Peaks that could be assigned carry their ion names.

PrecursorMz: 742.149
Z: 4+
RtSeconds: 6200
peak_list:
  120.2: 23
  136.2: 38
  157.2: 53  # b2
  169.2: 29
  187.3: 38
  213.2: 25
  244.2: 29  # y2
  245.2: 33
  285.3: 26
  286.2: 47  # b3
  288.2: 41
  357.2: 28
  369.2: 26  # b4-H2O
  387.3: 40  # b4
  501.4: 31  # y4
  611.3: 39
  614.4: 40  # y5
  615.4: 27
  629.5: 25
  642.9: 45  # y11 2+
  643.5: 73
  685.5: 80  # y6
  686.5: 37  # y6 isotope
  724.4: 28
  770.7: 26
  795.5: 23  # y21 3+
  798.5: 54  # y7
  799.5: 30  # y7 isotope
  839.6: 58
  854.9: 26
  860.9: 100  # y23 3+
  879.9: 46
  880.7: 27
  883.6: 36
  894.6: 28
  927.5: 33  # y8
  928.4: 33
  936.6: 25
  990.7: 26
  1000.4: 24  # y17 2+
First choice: VGETPVSILAHTLDM[Oxidation]TPM[Oxidation]IEIAITRPK
Assignment confidence: secure
Modified residues: oxidation on M15 and oxidation on M18; Formula: C130H221N33O41S2; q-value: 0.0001; Precursor neutral mass: 2964.567 Da

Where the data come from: Taxonomy: Salmonella phage SPN3US. Experimental condition: material: cells; medium: M9CA medium with glucose. The peptides result from digestion with trypsin. The peptides were measured on Orbitrap Fusion Lumos. Low-resolution MS/MS; allow 0.5 m/z on fragment masses.